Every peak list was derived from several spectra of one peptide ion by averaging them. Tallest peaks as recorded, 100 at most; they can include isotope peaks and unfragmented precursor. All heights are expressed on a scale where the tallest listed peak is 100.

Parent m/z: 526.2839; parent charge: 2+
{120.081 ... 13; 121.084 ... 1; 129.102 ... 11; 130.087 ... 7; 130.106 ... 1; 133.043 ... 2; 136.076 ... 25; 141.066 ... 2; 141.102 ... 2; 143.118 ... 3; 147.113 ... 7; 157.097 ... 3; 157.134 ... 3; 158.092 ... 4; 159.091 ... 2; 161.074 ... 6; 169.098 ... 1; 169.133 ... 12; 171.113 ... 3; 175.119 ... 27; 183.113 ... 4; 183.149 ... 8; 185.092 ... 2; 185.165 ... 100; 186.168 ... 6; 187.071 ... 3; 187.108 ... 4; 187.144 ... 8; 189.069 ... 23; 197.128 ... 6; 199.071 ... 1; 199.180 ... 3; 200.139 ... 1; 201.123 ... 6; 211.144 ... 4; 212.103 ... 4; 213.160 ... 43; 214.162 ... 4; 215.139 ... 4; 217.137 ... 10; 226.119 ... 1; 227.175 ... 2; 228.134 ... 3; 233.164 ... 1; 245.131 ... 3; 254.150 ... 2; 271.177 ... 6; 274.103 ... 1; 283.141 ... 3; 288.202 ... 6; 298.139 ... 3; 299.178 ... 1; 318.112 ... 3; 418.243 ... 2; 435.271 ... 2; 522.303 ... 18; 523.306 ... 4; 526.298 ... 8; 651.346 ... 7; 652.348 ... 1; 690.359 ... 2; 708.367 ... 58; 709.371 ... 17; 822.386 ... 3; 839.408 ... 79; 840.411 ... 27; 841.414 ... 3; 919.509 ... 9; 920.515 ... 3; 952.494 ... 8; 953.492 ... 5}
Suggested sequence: VLMGESFLR
P(correct): 0.99
Runners-up: none close
Elemental formula: C47H78N12O13S
Calculated mass: 1050.5532 Da
Explained intensity: 74%
Bonds covered: 8 of 8
From protein: Cell division activator CedA (cedA, P0AE60)
Residues: 47-55
Species: Escherichia coli
Interpreted peaks:
120.081 immonium F
121.084 immonium F iso1
158.092 y1-NH3
161.074 int. MG-CO
175.119 y1
185.165 a2
186.168 a2 iso1
187.071 int. GE
189.069 int. MG
213.160 b2
214.162 b2 iso1
217.137 int. LM-CO
245.131 int. LM
271.177 y2-NH3
274.103 int. GES
288.202 y2
318.112 int. MGE
418.243 y3-NH3
435.271 y3
522.303 y4
523.306 y4 iso1
651.346 y5
652.348 y5 iso1
690.359 y6-H2O
708.367 y6
709.371 y6 iso1
822.386 y7-NH3
839.408 y7
840.411 y7 iso1
841.414 y7 iso2
952.494 y8
953.492 y8 iso1

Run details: The origin of the sample is Escherichia coli. MS/MS fragmentation: HCD.